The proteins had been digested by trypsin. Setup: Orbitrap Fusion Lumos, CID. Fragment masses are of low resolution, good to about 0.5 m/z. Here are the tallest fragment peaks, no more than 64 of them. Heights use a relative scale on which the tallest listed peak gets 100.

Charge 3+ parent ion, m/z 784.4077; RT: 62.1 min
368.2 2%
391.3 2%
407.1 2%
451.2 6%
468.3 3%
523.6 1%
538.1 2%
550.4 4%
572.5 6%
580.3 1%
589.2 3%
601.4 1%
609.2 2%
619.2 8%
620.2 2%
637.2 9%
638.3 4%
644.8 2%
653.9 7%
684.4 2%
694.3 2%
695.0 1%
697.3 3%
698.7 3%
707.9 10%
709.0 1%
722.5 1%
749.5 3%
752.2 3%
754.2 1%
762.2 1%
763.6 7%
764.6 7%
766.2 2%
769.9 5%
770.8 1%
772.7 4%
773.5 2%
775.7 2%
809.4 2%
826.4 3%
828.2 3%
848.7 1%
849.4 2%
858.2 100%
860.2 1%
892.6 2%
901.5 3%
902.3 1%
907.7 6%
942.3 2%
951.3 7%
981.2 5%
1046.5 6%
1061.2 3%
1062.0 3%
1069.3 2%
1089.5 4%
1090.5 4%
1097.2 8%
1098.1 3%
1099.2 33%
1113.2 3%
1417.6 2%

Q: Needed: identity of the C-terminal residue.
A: Lysine [K].

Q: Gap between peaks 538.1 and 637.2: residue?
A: Measured gap 99.1 versus residue mass 99.1: a match to valine (V).

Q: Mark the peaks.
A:
451.2 → y1 +K(+304.21)
550.4 → y2 +V
697.3 → y3 +F
826.4 → y4 +E
752.2 → y7 2+ +DK(+304.21)E
858.2 → y9 2+ +PD
907.7 → y10 2+ +V
981.2 → y11 2+ +F
1061.2 → y12 2+ +C(+57.02)
707.9 → y12 3+
538.1 → b4
637.2 → b5 +V
698.7 → b9 2+
763.6 → b10 2+ +E
901.5 → b12 2+ +EF
619.2 → b5-H2O
609.2 → a5
620.2 → b5-H2O 13C
638.3 → b5 13C

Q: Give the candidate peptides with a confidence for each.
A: TEC(+57.02)FVPDDK(+304.21)EEFVK(+304.21)
Conf.: high
Alternative assignments: none in contention

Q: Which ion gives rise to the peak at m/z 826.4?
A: m/z: 826.4 | Ion: y4 | Description: the last 4 residues (EFVK), charge 1+

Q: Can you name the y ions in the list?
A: y1, y2, y3, y4, y7, y9, y10, y11 and y12.